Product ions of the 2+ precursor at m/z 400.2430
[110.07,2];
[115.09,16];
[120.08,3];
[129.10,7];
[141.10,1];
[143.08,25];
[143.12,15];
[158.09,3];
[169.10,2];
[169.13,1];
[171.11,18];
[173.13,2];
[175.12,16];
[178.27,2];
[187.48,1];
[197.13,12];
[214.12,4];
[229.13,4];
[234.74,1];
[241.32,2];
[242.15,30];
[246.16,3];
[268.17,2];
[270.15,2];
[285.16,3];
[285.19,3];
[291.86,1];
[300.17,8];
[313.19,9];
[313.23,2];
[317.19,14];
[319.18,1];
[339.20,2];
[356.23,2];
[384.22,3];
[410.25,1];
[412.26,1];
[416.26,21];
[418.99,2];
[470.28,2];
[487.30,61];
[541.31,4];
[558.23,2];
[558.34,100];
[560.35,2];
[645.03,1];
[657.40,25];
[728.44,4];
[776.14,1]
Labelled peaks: 175.12 is y1, 246.16 is y2, 317.19 is y3, 416.26 is y4, 487.30 is y5, 558.34 is y6, 657.40 is y7, 728.44 is y8, 143.08 is b2, 242.15 is b3, 313.19 is b4, 384.22 is b5, 158.09 is y1-NH3, 229.13 is y2-NH3, 300.17 is y3-NH3, 470.28 is y5-NH3, 541.31 is y6-NH3, 115.09 is a2, 285.19 is a4, 356.23 is a5, 143.12 is internal-AV-CO, 171.11 is internal-AV
Interpretation: AAVAAVAAR
Probability: 99%
Alternatives: none found
Mods: none
Molecular formula: C34H62N12O10
Calculated monoisotopic mass: 798.4712 Da
Precursor error: +0.3 ppm
Share of listed intensity explained: 85%
Bonds covered: 8 of 8
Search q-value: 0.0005
Protein: Neutral alpha-glucosidase AB (GANAB, Q14697)
Taxon: Homo sapiens
Observed mass: 798.471 Da

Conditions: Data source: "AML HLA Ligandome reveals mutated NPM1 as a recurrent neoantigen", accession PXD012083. The biological material was derived from Homo sapiens. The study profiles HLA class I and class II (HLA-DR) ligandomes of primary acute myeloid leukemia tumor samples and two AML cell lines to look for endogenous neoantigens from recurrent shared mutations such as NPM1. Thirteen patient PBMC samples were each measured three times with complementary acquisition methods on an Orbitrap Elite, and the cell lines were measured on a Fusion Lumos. Experimental condition: clinical group: acute myeloid leukemia; extract: HLA-bound peptides (immunoprecipitation). Note that the peptides were measured with no protease digestion. The spectra were recorded with HCD fragmentation.